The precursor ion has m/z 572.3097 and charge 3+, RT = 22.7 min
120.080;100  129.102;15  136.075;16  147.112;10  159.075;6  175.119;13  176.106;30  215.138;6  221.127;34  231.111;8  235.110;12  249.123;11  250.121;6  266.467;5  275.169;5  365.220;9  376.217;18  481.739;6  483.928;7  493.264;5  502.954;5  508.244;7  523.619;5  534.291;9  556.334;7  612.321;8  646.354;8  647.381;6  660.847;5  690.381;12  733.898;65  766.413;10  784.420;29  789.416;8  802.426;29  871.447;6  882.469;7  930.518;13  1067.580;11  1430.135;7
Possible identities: {"FTSAQLHKPTLDTGAK": 0.99}
Mods: none | Mass error: +1.3 ppm | Backbone bonds with an ion: 9 of 15 | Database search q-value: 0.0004 | Protein match: DNA-directed RNA polymerase I subunit RPA2 homolog (rpoa-2, Q27493) | Taxon: Caenorhabditis elegans | Stretches of unproven order: A4-L6, P9-D12, G14-A15
What each peak is: [(147.112, "y1"), (275.169, "y3"), (376.217, "y4"), (802.426, "y8"), (930.518, "y9"), (1067.580, "y10"), (534.291, "y10++"), (690.381, "y13++"), (733.898, "y14++"), (784.420, "y15++"), (249.123, "b2"), (129.102, "y1-H2O"), (646.354, "y12-NH3++"), (231.111, "b2-H2O"), (221.127, "a2"), (159.075, "int SA"), (215.138, "int TL"), (120.080, "F immonium")]

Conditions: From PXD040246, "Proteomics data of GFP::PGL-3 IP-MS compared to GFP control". Sample source (organism): Caenorhabditis elegans. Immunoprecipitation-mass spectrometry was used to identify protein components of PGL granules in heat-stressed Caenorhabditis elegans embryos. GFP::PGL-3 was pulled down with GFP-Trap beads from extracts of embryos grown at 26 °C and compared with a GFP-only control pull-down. Experimental condition: material: embryos; treatment: heat stress (26 °C); extract: GFP-Trap immunoprecipitation. The sample was digested using trypsin. Instrument and fragmentation method: Orbitrap Exploris 480, HCD.